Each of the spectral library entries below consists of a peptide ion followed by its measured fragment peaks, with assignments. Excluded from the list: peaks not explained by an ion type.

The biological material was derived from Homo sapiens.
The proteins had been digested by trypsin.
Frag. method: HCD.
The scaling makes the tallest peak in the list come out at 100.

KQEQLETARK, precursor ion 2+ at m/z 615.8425
101.071 = 14 = immonium Q;
101.108 = 15 = a1;
129.102 = 100 = y1-H2O;
130.086 = 3 = y1-NH3;
147.112 = 7 = y1;
239.150 = 26 = b2-H2O;
240.134 = 32 = b2-NH3;
257.160 = 15 = b2;
258.109 = 9 = int(QE);
303.213 = 2 = y2;
368.193 = 7 = b3-H2O;
374.250 = 6 = y3;
386.208 = 10 = b3;
414.735 = 2 = y7-NH3++;
475.299 = 22 = y4;
497.230 = 3 = b4-NH3;
534.284 = 10 = b9-NH3++;
542.791 = 22 = b9++;
543.283 = 34 = y9-NH3++;
551.795 = 74 = y9++;
587.314 = 7 = y5-NH3;
604.339 = 27 = y5;
606.839 = 13 = parent-H2O++;
607.331 = 40 = parent-NH3++;
610.315 = 2 = b5-NH3;
627.350 = 3 = b5;
717.422 = 33 = y6;
756.388 = 3 = b6;
827.468 = 3 = y7-H2O;
828.445 = 6 = y7-NH3;
845.480 = 33 = y7;
956.508 = 9 = y8-H2O;
957.493 = 10 = y8-NH3;
974.522 = 93 = y8;
1084.567 = 2 = b9;
1085.567 = 13 = y9-NH3;
1102.580 = 47 = y9
ID confidence: 99%